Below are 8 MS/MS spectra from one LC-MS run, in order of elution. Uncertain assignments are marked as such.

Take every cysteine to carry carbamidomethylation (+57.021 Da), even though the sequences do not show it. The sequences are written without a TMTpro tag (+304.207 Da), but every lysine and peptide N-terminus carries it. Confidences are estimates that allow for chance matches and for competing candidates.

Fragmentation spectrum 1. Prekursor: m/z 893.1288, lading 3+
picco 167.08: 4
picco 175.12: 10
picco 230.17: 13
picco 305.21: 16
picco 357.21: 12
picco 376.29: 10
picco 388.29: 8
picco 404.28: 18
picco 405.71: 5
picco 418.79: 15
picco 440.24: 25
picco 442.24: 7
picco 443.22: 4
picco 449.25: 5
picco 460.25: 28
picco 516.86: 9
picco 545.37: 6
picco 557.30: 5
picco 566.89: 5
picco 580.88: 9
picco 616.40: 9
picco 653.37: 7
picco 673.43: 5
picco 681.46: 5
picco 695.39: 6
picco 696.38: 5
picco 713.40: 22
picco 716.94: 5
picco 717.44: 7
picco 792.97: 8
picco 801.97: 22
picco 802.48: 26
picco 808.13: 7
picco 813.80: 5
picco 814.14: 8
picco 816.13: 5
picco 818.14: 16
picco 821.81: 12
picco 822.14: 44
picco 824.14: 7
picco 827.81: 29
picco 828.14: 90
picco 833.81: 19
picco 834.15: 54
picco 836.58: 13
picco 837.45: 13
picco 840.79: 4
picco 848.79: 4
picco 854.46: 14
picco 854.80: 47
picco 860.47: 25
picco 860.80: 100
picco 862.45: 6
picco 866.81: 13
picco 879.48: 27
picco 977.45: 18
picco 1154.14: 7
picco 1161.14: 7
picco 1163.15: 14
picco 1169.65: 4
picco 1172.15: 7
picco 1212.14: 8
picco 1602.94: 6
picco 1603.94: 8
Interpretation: VKPVGAAGGSST[Phospho]PS[Phospho]PRPSTR
Reliability: probable, 95%
Alternatives: n/a
Mass error: -0.0 ppm
Intensity explained: 38%
Backbone bonds with an ion: 12 of 19
Explained peaks:
y1: 175.12
tag ion: 305.21
y6++: 357.21
a1: 376.29
b1: 404.28
b2++: 418.79
y8-H3PO4++: 440.24
y4-H2O: 442.24
y4-NH3: 443.22
y4: 460.25
b4++: 516.86
b5++: 545.37
b6++: 580.88
b7++: 616.40
b9++: 673.43
y6-H2O: 695.39
y6-NH3: 696.38
y6: 713.40
b10++: 716.94
b10++ 13C: 717.44
b12-H3PO4++: 801.97
b12-H3PO4++ 13C: 802.48
b2: 836.58
p-H3PO4+++: 860.47
y8-H3PO4: 879.48
y8: 977.45
b12-H3PO4: 1602.94
b12-H3PO4 13C: 1603.94

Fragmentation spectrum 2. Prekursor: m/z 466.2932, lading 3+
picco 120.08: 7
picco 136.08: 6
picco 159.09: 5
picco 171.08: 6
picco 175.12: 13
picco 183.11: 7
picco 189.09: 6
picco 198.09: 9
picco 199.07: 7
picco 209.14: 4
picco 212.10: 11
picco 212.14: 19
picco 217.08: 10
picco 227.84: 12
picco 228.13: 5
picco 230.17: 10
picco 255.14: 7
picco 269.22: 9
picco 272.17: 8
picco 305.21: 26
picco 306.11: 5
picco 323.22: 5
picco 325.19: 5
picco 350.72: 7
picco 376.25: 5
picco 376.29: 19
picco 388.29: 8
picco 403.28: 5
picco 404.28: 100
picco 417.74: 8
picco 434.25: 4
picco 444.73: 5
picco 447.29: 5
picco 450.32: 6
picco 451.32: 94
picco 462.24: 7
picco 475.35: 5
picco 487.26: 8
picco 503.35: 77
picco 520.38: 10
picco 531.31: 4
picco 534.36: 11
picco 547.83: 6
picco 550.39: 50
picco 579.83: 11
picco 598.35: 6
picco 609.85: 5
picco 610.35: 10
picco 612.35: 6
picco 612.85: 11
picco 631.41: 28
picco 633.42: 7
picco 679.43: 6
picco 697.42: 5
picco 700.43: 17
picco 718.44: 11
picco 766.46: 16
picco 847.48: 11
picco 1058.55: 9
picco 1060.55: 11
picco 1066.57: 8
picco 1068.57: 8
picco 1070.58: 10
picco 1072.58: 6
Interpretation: VVQSEVK
Reliability: probable, 90%
Alternatives: n/a
Mass error: -0.4 ppm
Intensity explained: 57%
Backbone bonds with an ion: 6 of 6
Explained peaks:
internal-SE-CO: 189.09
internal-SE-H2O: 199.07
internal-SE: 217.08
internal-VQ: 228.13
tag ion: 305.21
a1: 376.29
b1: 404.28
y1: 451.32
a2: 475.35
b2: 503.35
y2: 550.39
b3: 631.41
y3: 679.43
b4-H2O: 700.43
b4: 718.44
y4: 766.46
b5: 847.48

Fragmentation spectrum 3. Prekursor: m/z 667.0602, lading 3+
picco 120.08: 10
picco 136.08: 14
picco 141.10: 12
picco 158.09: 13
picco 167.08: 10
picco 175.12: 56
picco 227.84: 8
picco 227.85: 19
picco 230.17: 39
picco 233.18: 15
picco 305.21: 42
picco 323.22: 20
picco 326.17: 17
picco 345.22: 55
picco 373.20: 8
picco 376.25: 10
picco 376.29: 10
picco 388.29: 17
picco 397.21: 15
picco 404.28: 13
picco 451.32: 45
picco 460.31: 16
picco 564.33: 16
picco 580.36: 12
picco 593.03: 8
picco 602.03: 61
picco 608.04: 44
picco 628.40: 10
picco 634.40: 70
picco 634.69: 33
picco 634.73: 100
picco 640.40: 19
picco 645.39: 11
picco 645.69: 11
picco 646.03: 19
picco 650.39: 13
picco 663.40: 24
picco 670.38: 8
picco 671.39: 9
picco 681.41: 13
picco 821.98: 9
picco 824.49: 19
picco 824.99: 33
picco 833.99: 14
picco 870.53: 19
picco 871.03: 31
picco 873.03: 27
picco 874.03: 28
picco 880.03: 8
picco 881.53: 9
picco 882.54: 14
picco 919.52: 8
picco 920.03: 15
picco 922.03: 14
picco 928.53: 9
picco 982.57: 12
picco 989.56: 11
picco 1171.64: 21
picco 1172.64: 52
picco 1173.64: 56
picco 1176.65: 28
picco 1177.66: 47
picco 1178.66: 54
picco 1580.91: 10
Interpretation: VKT[Phospho]TSLTEK
Reliability: probable, 90%
Alternatives: n/a
Mass error: +0.2 ppm
Intensity explained: 25%
Backbone bonds with an ion: 6 of 8
Explained peaks:
tag ion: 305.21
a1: 376.29
b1: 404.28
y1: 451.32
b3-H3PO4++: 460.31
y2: 580.36
p-H3PO4+++: 634.40
p-H3PO4+++ 13C: 634.73
y3-H2O: 663.40
y3: 681.41
y5: 881.53
y6: 982.57

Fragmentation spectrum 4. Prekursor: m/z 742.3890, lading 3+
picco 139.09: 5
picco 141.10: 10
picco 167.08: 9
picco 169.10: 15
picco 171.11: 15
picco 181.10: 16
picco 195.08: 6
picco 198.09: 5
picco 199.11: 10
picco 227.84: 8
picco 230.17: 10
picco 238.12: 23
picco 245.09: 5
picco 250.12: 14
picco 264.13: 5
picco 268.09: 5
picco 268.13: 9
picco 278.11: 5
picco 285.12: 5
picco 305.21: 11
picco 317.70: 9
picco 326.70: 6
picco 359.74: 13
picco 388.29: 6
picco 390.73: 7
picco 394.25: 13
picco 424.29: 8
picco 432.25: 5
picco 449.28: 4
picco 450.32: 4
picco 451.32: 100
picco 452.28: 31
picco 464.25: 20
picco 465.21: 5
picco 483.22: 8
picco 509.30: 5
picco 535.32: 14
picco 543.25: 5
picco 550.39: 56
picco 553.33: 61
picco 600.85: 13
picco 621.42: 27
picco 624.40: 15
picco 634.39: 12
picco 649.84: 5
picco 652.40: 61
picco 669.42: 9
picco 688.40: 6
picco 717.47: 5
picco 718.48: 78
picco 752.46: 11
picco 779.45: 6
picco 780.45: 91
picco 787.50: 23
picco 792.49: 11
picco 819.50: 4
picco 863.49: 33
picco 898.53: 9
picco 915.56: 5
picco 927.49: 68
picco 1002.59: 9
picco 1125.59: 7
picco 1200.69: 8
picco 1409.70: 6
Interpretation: FTVQM[Oxidation]PTSQS[Phospho]PAVK
Reliability: confident, 98%
Alternatives: n/a
Mass error: -0.4 ppm
Intensity explained: 78%
Backbone bonds with an ion: 10 of 13
Explained peaks:
internal-PA-CO: 141.10
internal-PA: 169.10
internal-AV: 171.11
internal-PT-H2O: 181.10
internal-PT: 199.11
internal-M[Oxidation]P: 245.09
tag ion: 305.21
y4++: 359.74
y5-H3PO4++: 394.25
a1: 424.29
y1: 451.32
b1: 452.28
b2-H2O: 535.32
y2: 550.39
b2: 553.33
y9-H3PO4++: 600.85
y3: 621.42
a3: 624.40
b3-H2O: 634.39
y9++: 649.84
b3: 652.40
y4: 718.48
a4: 752.46
b4: 780.45
y5-H3PO4: 787.50
b5-CH4SO: 863.49
y6-H3PO4: 915.56
b5: 927.49
y7-H3PO4: 1002.59
b7: 1125.59
y9-H3PO4: 1200.69
b10-H3PO4: 1409.70

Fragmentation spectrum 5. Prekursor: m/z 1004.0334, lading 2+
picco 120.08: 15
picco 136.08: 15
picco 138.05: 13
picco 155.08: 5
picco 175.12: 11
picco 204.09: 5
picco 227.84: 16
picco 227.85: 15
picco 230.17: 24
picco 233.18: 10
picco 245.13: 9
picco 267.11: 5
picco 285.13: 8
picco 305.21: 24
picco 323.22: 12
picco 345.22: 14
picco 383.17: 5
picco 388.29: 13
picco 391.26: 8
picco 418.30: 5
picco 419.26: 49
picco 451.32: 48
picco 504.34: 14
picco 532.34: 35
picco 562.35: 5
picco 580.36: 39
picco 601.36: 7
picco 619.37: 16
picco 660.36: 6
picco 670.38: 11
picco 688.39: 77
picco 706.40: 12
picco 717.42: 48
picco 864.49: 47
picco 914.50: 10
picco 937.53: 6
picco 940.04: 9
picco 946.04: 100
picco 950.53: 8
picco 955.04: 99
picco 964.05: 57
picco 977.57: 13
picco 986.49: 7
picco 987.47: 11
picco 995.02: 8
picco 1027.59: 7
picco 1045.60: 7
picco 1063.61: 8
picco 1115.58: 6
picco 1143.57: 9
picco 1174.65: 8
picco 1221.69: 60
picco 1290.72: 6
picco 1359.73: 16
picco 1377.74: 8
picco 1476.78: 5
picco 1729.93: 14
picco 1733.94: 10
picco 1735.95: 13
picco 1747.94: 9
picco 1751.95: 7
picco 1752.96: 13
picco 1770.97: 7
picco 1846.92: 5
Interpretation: NLSS[Phospho]PFIFHEK
Reliability: confident, 99%
Alternatives: n/a
Mass error: -0.1 ppm
Intensity explained: 56%
Backbone bonds with an ion: 9 of 10
Explained peaks:
imm(F): 120.08
internal-PF: 245.13
internal-HE: 267.11
internal-FH: 285.13
tag ion: 305.21
a1: 391.26
b1: 419.26
y1: 451.32
a2: 504.34
b2: 532.34
y2-H2O: 562.35
y2: 580.36
b3-H2O: 601.36
b3: 619.37
b4-H3PO4: 688.39
y3: 717.42
y4: 864.49
p-H3PO4++: 955.04
y5: 977.57
p-H2O++: 995.02
b7-H3PO4: 1045.60
a7: 1115.58
b7: 1143.57
y7: 1221.69
y8-H3PO4: 1290.72
y9-H3PO4: 1377.74

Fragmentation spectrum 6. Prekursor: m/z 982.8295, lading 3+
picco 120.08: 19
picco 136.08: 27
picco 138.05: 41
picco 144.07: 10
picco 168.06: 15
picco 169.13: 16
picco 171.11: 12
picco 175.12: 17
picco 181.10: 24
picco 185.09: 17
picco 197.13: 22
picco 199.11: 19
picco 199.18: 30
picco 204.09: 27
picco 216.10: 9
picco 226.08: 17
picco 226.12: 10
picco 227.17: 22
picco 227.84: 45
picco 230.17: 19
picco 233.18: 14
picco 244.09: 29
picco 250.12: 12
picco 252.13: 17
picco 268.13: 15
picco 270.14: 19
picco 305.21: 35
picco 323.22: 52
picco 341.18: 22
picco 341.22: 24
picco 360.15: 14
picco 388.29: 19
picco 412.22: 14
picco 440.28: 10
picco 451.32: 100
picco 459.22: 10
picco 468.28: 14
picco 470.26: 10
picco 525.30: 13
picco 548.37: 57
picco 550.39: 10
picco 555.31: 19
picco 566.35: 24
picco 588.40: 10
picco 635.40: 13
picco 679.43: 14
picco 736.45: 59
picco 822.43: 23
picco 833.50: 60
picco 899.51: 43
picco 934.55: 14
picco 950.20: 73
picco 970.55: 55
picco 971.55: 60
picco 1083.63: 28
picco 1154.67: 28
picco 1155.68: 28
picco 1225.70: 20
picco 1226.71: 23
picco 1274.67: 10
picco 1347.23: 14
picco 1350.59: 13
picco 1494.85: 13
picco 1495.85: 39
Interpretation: YSPTS[Phospho]PTYSPTSPVYTPTSPK
Reliability: likely, 70%
Alternatives: YSPT[Phospho]SPTYSPTSPVYTPTSPK, unlikely, 10%; other, unlikely, 20%
Explained peaks, assuming the first:
imm(Y): 136.08
tag ion: 305.21
a1: 440.28
y1: 451.32
b1: 468.28
y2: 548.37
b2: 555.31
y3: 635.40
y4: 736.45
b5-H3PO4: 822.43
y5: 833.50
y6: 934.55
b9-H2O: 1350.59

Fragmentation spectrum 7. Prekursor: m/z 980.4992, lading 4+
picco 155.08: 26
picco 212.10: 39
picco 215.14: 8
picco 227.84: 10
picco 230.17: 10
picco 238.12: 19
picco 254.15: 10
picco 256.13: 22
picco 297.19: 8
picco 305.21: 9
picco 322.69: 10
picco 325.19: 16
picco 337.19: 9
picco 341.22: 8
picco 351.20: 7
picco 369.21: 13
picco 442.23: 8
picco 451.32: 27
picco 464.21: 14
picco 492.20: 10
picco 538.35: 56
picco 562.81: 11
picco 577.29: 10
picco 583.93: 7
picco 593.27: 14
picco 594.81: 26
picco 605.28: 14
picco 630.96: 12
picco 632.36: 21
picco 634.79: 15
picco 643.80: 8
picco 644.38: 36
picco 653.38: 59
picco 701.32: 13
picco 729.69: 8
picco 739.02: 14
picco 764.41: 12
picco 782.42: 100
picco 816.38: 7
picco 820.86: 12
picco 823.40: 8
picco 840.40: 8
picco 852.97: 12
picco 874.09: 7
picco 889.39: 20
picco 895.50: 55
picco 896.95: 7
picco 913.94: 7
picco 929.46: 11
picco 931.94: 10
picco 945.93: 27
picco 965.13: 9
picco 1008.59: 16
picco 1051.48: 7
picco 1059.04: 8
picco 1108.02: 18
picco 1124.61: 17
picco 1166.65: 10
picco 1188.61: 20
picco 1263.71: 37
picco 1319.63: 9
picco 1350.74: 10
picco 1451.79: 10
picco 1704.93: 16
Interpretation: RNS[Phospho]PM[Oxidation]AQTPPCHLPNIPGVTSPGTLIEDSK
Reliability: confident, 98%
Alternatives: n/a
Mass error: +0.3 ppm
Intensity explained: 85%
Backbone bonds with an ion: 17 of 29
Explained peaks:
internal-PG: 155.08
internal-PN: 212.10
internal-TL: 215.14
internal-PGT-H2O: 238.12
internal-PGV: 254.15
internal-PGT: 256.13
tag ion: 305.21
b3-H3PO4++: 322.69
internal-LPN: 325.19
internal-PGTL: 369.21
internal-PGVTS: 442.23
y1: 451.32
internal-PPCH: 492.20
y2: 538.35
b7++: 593.27
b8-H3PO4++: 594.81
internal-PPCHL: 605.28
b13+++: 630.96
y9++: 632.36
b8-H2O++: 634.79
b8++: 643.80
b3-H3PO4: 644.38
y3: 653.38
b15+++: 701.32
b16+++: 739.02
y4-H2O: 764.41
y4: 782.42
b11++: 820.86
b19+++: 823.40
b12-H3PO4++: 840.40
y14++: 852.97
b12++: 889.39
y5: 895.50
b13-H3PO4++: 896.95
b13++: 945.93
y6: 1008.59
b15++: 1051.48
b16-H3PO4++: 1059.04
b16++: 1108.02
y8: 1166.65
b8-H3PO4: 1188.61
y9: 1263.71
b21-H2O++: 1319.63
y10: 1350.74
y11: 1451.79
y14: 1704.93

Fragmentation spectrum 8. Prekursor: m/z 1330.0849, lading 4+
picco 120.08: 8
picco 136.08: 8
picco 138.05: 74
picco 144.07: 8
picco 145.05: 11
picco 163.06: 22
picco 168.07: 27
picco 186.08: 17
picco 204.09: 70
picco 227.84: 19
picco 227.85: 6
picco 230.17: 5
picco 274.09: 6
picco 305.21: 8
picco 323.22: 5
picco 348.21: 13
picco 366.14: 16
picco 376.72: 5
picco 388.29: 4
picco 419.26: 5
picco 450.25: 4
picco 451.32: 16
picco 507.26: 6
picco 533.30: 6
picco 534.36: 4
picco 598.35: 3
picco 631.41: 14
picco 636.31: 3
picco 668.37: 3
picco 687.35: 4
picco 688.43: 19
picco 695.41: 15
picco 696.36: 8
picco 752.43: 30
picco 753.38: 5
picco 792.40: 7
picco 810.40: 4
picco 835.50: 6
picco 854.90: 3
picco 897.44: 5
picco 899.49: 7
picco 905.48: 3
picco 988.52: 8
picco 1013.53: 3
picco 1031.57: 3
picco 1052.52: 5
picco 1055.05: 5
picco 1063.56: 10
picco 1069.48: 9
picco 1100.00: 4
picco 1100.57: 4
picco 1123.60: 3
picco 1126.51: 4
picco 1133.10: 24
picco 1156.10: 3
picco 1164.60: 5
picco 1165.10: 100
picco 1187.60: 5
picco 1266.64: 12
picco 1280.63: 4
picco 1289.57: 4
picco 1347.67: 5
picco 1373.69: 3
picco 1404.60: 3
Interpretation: no reliable match

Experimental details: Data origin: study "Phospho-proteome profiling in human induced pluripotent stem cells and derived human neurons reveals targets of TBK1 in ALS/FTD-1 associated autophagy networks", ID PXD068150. The sample was obtained from Homo sapiens. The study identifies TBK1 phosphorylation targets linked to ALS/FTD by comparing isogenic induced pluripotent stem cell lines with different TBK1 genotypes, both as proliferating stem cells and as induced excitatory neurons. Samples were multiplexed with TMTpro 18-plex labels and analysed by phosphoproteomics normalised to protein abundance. Cell pellets lysed in guanidine HCl, reduced, alkylated, LysC/trypsin digested, TMTpro 18-plex labelled and pooled; TiO2 phosphopeptide enrichment with flow-through kept; high-pH reversed-phase fractionation; Orbitrap LC-MS/MS with HCD MS2. The peptides come from proteins digested with trypsin. The peptide ions were fragmented by HCD.